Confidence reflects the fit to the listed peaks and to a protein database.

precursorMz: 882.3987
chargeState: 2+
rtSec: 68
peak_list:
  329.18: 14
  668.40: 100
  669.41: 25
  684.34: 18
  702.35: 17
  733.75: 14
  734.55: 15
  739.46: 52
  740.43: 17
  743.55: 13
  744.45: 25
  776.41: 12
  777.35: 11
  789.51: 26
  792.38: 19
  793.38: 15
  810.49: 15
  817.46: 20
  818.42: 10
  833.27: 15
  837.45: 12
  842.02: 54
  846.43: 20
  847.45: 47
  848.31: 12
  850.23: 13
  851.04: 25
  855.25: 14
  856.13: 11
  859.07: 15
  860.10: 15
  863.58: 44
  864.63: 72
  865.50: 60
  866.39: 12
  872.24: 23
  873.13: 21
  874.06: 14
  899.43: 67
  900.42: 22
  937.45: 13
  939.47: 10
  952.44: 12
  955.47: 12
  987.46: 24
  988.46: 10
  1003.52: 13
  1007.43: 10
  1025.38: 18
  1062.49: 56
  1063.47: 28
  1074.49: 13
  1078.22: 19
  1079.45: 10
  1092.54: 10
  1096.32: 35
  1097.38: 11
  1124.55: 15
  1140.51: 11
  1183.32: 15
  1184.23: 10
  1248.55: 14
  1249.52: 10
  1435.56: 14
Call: SVVDDWYC[Carbamidomethyl]APLEGPR
ID confidence: 99%
Modifications: carbamidomethylation on C8; Monoisotopic mass: 1762.7985 Da; Backbone bonds with an ion: 7 of 14; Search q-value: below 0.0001; Precursor neutral mass: 1762.783 Da
Assigned peaks: [(329.18, "y3+"), (668.40, "y6+"), (739.46, "y7+"), (899.43, "y8+"), (1062.49, "y9+"), (1248.55, "y10+"), (789.51, "y13++"), (702.35, "b6+"), (1025.38, "b8+"), (1096.32, "b9+"), (1435.56, "b12+"), (684.34, "b6-H2O+"), (1007.43, "b8-H2O+"), (669.41, "y6+ isotope"), (740.43, "y7+ isotope"), (900.42, "y8+ isotope"), (1063.47, "y9+ isotope"), (1097.38, "b9+ isotope"), (1249.52, "y10+ isotope")]

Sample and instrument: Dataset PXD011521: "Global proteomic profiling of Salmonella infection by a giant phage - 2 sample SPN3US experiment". The proteins had been digested by trypsin. Spectrometer: LTQ Orbitrap Velos. Fragment tolerance: 0.5 m/z.